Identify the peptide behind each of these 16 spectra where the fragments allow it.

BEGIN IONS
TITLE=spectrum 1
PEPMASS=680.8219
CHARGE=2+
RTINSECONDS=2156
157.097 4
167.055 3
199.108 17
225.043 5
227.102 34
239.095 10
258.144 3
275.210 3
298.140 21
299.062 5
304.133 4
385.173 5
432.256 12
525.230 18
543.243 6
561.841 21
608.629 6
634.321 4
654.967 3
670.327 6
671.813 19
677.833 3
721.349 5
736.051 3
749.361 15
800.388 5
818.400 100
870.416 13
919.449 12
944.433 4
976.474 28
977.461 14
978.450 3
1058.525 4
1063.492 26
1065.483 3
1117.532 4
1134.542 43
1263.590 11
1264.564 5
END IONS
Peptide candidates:
1. PEASGTPSSDAVSR | firm, 99%
Explained intensity: 73%
Protein match: Coronin-1A (CORO1A, P31146)
Observed mass: 1359.629 Da
Residues whose order the peaks leave open: S9-D10, A11-R14
Assigned peaks:
818.400  y8
1134.542  y12
227.102  b2
976.474  y10
1063.492  y11
298.140  b3
671.813  prec-H2O^2
525.230  b6-H2O
199.108  a2
919.449  y9
432.256  y4
1263.590  y13
543.243  b6
385.173  b4
800.388  y8-H2O
721.349  y7
634.321  y6
1117.532  y12-NH3
258.144  int(AVS)

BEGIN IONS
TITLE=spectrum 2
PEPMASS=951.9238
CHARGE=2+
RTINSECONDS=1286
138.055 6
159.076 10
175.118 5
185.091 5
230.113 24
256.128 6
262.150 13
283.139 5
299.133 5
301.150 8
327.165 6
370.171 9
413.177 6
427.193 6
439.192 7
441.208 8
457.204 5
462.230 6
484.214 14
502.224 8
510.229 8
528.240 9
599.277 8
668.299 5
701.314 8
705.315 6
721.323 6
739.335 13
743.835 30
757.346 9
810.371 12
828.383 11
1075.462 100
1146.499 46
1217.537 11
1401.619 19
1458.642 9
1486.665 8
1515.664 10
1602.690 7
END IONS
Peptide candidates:
1. SAAASGGPSAAPSGENEAESR | firm, 99%
Explained intensity: 81%
Protein match: Transcription intermediary factor 1-alpha (TRIM24, O15164)
Observed mass: 1901.833 Da
Residues whose order the peaks leave open: S1-A2, P12-E15, N16-E17, A18-E19
Assigned peaks:
1075.462  y10
1146.499  y11
230.113  b3
1401.619  y14
484.214  b7-H2O
262.150  y2
739.335  b10-H2O
810.371  b11-H2O
828.383  b11
1217.537  y12
1515.664  y16
159.076  b2
1458.642  y15
757.346  b10
370.171  b5-H2O
701.314  y14^2
502.224  b7
301.150  b4
599.277  b8
1602.690  y17
327.165  int(PSAA)
705.315  y6
256.128  int(PSA)
462.230  y4
427.193  b6-H2O
299.133  int(SGGP)
283.139  b4-H2O
185.091  int(PS)
668.299  b9-H2O
175.118  y1

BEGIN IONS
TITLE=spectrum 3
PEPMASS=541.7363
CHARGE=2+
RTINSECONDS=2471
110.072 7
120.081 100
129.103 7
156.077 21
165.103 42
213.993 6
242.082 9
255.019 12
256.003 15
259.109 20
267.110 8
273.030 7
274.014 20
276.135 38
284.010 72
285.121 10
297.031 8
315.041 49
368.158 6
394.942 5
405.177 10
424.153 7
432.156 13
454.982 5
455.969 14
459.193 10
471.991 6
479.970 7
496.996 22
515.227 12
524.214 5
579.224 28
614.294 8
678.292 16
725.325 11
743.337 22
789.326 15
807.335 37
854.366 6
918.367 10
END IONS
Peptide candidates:
1. FQEVFM[Oxidation]EH | firm, 99%
Explained intensity: 55%
Protein match: Macrophage scavenger receptor types I and II (MSR1, P21757)
Observed mass: 1081.458 Da
Residues whose order the peaks leave open: F1-Q2
Assigned peaks:
120.081  immonium F
276.135  b2
807.335  y6
579.224  y4
743.337  y6-CH4SO
156.077  y1
259.109  b2-NH3
678.292  y5
789.326  y6-H2O
432.156  y3
515.227  y4-CH4SO
459.193  y7-H2O^2
405.177  b3
285.121  y2
918.367  y7-NH3
614.294  y5-CH4SO
267.110  y2-H2O
110.072  immonium H
424.153  int(FM[Oxidation]E)
368.158  y3-CH4SO

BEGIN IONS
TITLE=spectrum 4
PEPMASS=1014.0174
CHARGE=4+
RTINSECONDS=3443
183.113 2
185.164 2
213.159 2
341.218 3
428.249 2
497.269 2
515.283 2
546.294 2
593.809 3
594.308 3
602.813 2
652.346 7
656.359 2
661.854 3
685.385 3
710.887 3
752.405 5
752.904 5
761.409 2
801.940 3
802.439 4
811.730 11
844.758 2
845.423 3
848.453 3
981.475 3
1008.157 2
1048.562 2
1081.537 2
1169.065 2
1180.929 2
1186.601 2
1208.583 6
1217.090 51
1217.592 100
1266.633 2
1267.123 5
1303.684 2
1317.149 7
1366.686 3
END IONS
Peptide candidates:
1. VLQSSGLYSLSSVVTVPSSSLGTQTYIC[Carbamidomethyl]NVNHKPSNTK | good, 90%
Explained intensity: 78%
Observed mass: 4052.040 Da
Residues whose order the peaks leave open: V1-L2, G6-L7, S9-L10, S11-V13, P17-S19, S20-L21, G22-K33, P34-K38
Assigned peaks:
1217.592  y22^2 iso1
1217.090  y22^2
811.730  y22^3
1317.149  y24^2
1208.583  y22-NH3^2
341.218  b3
1366.686  y25^2
981.475  y17^2
848.453  b8
685.385  b7
185.164  a2
1048.562  b10
515.283  b5
213.159  b2
428.249  b4
1081.537  y19^2
844.758  y23^3
1266.633  y23^2
497.269  b5-H2O
546.294  y5
1303.684  b13-H2O

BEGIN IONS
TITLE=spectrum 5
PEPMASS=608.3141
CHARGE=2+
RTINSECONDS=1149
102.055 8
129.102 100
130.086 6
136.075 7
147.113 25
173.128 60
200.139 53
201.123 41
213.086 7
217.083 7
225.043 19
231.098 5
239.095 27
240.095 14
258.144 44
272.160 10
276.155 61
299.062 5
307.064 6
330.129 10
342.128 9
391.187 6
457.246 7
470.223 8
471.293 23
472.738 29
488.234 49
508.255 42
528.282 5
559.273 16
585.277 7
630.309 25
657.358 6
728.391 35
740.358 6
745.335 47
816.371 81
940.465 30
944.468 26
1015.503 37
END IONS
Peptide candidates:
1. SLAKADAAPDEK | firm, 99%
Explained intensity: 88%
Protein match: Polymeric immunoglobulin receptor (PIGR, P01833)
Observed mass: 1214.614 Da
Residues whose order the peaks leave open: S1-L2
Assigned peaks:
129.102  y1-H2O
816.371  y8
276.155  y2
173.128  a2
200.139  int(AK)
488.234  y4
745.335  y7
258.144  y2-H2O
508.255  y10^2
201.123  b2
1015.503  y10
728.391  b8
940.465  b10
472.738  y9^2
944.468  y9
147.113  y1
630.309  y6
471.293  b5
559.273  y5
272.160  b3
342.128  int(PDE)
102.055  immonium E
470.223  y4-H2O
213.086  int(PD)
130.086  y1-NH3
391.187  y3
657.358  b7

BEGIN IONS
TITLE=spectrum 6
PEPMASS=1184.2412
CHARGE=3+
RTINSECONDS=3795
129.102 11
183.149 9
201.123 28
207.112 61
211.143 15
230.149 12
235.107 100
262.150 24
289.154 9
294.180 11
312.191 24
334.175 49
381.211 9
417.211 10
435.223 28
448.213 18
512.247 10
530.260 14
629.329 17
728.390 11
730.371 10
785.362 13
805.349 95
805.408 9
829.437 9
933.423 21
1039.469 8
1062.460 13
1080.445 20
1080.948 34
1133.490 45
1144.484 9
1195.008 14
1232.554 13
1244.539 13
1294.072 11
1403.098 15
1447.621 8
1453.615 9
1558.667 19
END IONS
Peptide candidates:
1. SFVTPLTSMVVTKPDDQEQSQVAEKPMEGESR | tentative, 60%
Observed mass: 3549.702 Da
Assigned peaks:
235.107  b2
805.349  y7
207.112  a2
334.175  b3
435.223  b4
201.123  int(VT)
312.191  int(TPL)
262.150  y2
448.213  y4
629.329  int(PLTSMV)
211.143  int(PL)
530.260  int(PLTSM)
230.149  int(TK)
728.390  b7-H2O
294.180  int(TPL-H2O)
417.211  b4-H2O
183.149  int(PL-CO)

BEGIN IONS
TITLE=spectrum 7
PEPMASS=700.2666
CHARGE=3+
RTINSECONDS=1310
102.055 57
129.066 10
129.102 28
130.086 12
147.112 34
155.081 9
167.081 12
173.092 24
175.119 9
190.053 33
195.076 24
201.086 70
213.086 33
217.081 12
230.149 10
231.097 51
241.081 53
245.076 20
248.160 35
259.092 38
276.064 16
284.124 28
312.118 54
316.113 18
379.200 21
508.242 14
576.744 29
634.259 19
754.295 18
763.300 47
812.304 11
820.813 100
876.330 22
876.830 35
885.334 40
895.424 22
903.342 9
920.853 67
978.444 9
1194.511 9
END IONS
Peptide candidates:
1. EEAEDEEDDRDEEEMTK | firm, 99%
Explained intensity: 81%
Protein match: Cell division cycle and apoptosis regulator protein 1 (CCAR1, Q8IX12)
Observed mass: 2097.778 Da
Residues whose order the peaks leave open: D9-E13
Assigned peaks:
820.813  y13^2
201.086  int(EA)
920.853  y15^2
102.055  a1
312.118  b3-H2O
241.081  b2-H2O
231.097  a2
763.300  y12^2
885.334  y14^2
259.092  b2
876.830  y14-H2O^2 iso1
248.160  y2
147.112  y1
576.744  y9^2
129.102  y1-H2O
173.092  int(EA-CO)
876.330  y14-H2O^2
379.200  y3
245.076  int(ED)
634.259  y10^2
316.113  int(AED)
754.295  y12-H2O^2
508.242  y4
217.081  int(ED-CO)
130.086  y1-NH3
812.304  y13-NH3^2
230.149  y2-H2O

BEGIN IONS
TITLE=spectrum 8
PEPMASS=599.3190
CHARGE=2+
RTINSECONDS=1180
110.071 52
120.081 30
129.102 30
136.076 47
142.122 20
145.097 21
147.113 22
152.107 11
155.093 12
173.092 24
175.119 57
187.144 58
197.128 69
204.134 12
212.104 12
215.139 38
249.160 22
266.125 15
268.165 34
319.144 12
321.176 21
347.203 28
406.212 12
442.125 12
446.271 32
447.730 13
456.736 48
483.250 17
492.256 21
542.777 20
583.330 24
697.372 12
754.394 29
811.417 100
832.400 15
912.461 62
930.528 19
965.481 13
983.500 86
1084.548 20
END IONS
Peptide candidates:
1. LTATGGNHVTAR | firm, 99%
Explained intensity: 73%
Protein match: Filamin-C (FLNC, Q14315)
Observed mass: 1196.623 Da
Residues whose order the peaks leave open: T10-A11
Assigned peaks:
811.417  y8
983.500  y10
197.128  b2-H2O
912.461  y9
187.144  a2
175.119  y1
110.071  immonium H
456.736  y9^2
215.139  b2
268.165  b3-H2O
446.271  y4
754.394  y7
347.203  y3
583.330  y5
173.092  int(TA)
492.256  y10^2
145.097  int(TA-CO)
1084.548  y11
542.777  y11^2
965.481  y10-H2O
447.730  y9-H2O^2
406.212  y8^2
697.372  y6

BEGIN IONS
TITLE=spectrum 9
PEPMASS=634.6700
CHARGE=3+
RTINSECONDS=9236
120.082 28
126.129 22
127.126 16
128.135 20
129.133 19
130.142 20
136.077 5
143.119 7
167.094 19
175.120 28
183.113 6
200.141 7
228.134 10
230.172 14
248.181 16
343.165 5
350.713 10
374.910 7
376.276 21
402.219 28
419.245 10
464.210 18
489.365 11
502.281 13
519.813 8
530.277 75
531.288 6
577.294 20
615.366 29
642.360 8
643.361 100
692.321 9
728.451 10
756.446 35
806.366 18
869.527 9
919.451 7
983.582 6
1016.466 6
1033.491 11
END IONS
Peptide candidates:
1. TKGDQLILNLNN[Deamidated]ISSDR | good, 90%
Explained intensity: 16%
Protein match: BPI fold-containing family B member 1 (BPIFB1, Q8TDL5)
Observed mass: 1900.988 Da
Residues whose order the peaks leave open: T1-L8, S14-D16
Assigned peaks:
175.120  y1
577.294  y5
464.210  y4
806.366  y7
1033.491  y9
692.321  y6
919.451  y8
1016.466  y9-NH3

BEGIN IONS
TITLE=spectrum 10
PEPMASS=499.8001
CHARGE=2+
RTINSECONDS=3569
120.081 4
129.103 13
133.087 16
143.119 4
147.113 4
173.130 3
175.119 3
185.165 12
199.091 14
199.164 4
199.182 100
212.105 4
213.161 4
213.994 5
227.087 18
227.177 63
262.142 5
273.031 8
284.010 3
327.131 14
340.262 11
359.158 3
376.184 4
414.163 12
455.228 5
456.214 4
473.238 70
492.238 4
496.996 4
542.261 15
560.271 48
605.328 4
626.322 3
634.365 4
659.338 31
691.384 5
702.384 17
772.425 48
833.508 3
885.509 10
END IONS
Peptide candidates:
1. ILLVSPNDK | firm, 99%
Explained intensity: 79%
Protein match: Zinc transporter ZIP12 (SLC39A12, Q504Y0)
Observed mass: 997.586 Da
Residues whose order the peaks leave open: none
Assigned peaks:
199.182  a2
473.238  y4
227.177  b2
772.425  y7
560.271  y5
659.338  y6
542.261  y5-H2O
327.131  int(PND)
129.103  y1-H2O
414.163  int(SPND)
185.165  int(LV-CO)
340.262  b3
885.509  y8
455.228  y4-H2O
262.142  y2
212.105  int(PN)
213.161  int(LV)
456.214  y4-NH3
147.113  y1
376.184  y3
359.158  y3-NH3

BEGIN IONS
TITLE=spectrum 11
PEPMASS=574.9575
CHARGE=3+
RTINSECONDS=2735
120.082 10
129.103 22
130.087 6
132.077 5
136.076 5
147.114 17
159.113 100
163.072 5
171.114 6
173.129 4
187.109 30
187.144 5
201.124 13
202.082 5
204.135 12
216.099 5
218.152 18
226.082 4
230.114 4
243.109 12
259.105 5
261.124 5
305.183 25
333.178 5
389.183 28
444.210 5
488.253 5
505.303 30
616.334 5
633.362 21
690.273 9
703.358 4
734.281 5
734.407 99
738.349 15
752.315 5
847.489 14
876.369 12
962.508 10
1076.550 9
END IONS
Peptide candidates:
1. SVSSTNANDITQSLTGK | firm, 99%
Explained intensity: 72%
Protein match: Macrophage scavenger receptor types I and II (MSR1, P21757)
Observed mass: 1721.851 Da
Residues whose order the peaks leave open: S1-V2, S3-A7, S13-L14
Assigned peaks:
159.113  a2
734.407  y7
505.303  y5
187.109  b2
305.183  y3
129.103  y1-H2O
633.362  y6
147.114  y1
847.489  y8
201.124  y4-NH3^2
204.135  y2
876.369  b9
962.508  y9
1076.550  y10
130.087  y1-NH3
616.334  y6-NH3
444.210  b5-H2O
216.099  int(TN)
230.114  int(TQ)

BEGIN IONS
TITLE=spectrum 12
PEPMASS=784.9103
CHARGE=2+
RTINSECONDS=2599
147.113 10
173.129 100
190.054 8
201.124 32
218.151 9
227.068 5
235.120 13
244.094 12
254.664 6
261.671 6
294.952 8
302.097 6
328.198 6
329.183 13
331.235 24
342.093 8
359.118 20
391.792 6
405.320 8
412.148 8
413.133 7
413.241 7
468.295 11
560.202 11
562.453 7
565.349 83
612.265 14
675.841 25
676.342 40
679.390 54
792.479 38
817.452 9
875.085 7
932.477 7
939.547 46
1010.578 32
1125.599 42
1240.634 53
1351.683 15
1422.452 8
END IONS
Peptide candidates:
1. SIQDDAFINPHLAK | firm, 99%
Explained intensity: 84%
Protein match: Atypical kinase COQ8A, mitochondrial (COQ8A, Q8NI60)
Observed mass: 1567.806 Da
Residues whose order the peaks leave open: S1-I2
Assigned peaks:
173.129  a2
565.349  y5
679.390  y6
1240.634  y11
939.547  y8
1125.599  y10
676.342  b12^2
792.479  y7
201.124  b2
1010.578  y9
675.841  y12-H2O^2
331.235  y3
359.118  int(QDD)
1351.683  b12
612.265  b6-H2O
235.120  int(PH)
329.183  b3
244.094  int(QD)
468.295  y4
147.113  y1
218.151  y2
302.097  int(DDA)

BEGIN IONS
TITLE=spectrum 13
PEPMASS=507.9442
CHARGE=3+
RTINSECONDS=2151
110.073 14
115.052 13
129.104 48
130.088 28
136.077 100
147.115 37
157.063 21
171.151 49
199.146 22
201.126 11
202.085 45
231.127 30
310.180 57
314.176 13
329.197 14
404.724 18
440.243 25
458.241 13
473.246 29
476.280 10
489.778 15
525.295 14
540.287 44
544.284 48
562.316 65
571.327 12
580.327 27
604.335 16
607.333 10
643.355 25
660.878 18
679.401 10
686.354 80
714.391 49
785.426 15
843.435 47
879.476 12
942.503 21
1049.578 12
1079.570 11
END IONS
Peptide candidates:
1. SLNKHVEAVAYYK | firm, 99%
Explained intensity: 68%
Protein match: Small glutamine-rich tetratricopeptide repeat-containing protein alpha (SGTA, O43765)
Observed mass: 1520.811 Da
Residues whose order the peaks leave open: S1-L2
Assigned peaks:
136.077  immonium Y
562.316  b5-H2O
310.180  y2
714.391  y6
544.284  y4
129.104  y1-H2O
843.435  y7
540.287  y9^2
147.115  y1
473.246  y3
130.088  y1-NH3
580.327  b5
440.243  b8^2
643.355  y5
942.503  y8
404.724  b7^2
604.335  y10^2
489.778  b9^2
525.295  b10^2
110.073  immonium H
1049.578  b10
879.476  b8
1079.570  y9
201.126  b2
679.401  b6

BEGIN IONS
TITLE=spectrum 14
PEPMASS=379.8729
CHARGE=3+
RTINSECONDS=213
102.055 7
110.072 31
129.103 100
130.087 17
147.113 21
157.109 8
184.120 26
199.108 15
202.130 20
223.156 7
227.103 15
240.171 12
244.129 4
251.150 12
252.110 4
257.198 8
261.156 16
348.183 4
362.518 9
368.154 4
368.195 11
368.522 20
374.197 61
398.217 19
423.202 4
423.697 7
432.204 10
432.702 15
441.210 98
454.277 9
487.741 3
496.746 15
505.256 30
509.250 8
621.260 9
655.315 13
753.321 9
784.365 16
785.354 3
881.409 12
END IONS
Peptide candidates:
1. KKPEEQHNK | firm, 99%
Explained intensity: 79%
Protein match: AKT-interacting protein (AKTIP, Q9H8T0)
Observed mass: 1136.597 Da
Residues whose order the peaks leave open: E5-Q6
Assigned peaks:
129.103  b2^2
441.210  y7^2
374.197  prec-NH3^3
110.072  immonium H
505.256  y8^2
147.113  y1
398.217  y3
130.087  y1-NH3
784.365  y6
261.156  y2
496.746  y8-NH3^2
227.103  int(PE)
432.702  y7-NH3^2
199.108  int(PE-CO)
655.315  y5
240.171  b2-NH3
881.409  y7
432.204  y7-H2O^2
621.260  int(PEEQH)
509.250  y4-NH3
257.198  b2
102.055  immonium E
252.110  int(HN)
244.129  y2-NH3
487.741  b8-NH3^2

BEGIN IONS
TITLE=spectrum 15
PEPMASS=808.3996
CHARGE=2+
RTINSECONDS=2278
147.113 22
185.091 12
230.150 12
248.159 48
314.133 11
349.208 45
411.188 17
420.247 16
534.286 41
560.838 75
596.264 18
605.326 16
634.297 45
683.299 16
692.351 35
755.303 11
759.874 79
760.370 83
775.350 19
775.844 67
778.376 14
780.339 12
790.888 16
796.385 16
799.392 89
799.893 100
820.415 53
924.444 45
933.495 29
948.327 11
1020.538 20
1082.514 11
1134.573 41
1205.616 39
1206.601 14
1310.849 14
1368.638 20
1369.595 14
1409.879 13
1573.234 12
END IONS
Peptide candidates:
1. PPSEANSIQSANATTK | firm, 98%
Explained intensity: 75%
Protein match: RING1 and YY1-binding protein (RYBP, Q8N488)
Observed mass: 1614.785 Da
Residues whose order the peaks leave open: P2-E4
Assigned peaks:
799.893  prec-NH3^2
799.392  prec-H2O^2
760.370  y15^2 iso1
759.874  y15^2
820.415  y8
248.159  y2
349.208  y3
924.444  b9
1134.573  y11
534.286  y5
1205.616  y12
692.351  y7
933.495  y9
147.113  y1
1020.538  y10
1368.638  b14
596.264  b6
411.188  b4
605.326  y6
420.247  y4
683.299  b7
796.385  b8
778.376  b8-H2O
185.091  int(PS)
230.150  y2-H2O
1082.514  b11
314.133  int(PSE)

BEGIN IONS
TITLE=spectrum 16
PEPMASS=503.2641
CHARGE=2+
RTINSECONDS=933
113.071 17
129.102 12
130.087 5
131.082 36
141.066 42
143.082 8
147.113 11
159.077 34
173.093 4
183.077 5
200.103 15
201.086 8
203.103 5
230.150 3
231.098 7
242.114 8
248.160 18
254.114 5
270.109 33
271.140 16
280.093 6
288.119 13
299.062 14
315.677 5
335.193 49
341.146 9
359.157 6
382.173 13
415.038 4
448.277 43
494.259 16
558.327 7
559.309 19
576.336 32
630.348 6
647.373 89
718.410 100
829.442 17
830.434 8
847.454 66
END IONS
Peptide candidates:
1. GTEAAQLSTK | firm, 99%
Explained intensity: 92%
Protein match: Serine/threonine-protein kinase STK11 (STK11, Q15831)
Observed mass: 1004.514 Da
Residues whose order the peaks leave open: G1-T2
Assigned peaks:
718.410  y7
647.373  y6
847.454  y8
335.193  y3
448.277  y4
141.066  b2-H2O
131.082  a2
159.077  b2
270.109  b3-H2O
576.336  y5
559.309  y5-NH3
248.160  y2
829.442  y8-H2O
271.140  int(AAQ)
494.259  prec-H2O^2
200.103  int(AQ)
288.119  b3
129.102  y1-H2O
147.113  y1
341.146  b4-H2O
143.082  int(AA)
201.086  int(EA)
830.434  y8-NH3
558.327  y5-H2O
231.098  int(TE)
630.348  y6-NH3
359.157  b4
315.677  y6-NH3^2
183.077  int(EA-H2O)
203.103  int(TE-CO)
130.087  y1-NH3
173.093  int(EA-CO)
230.150  y2-H2O

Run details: The sample under study is from Homo sapiens. Peptide fragmentation: HCD.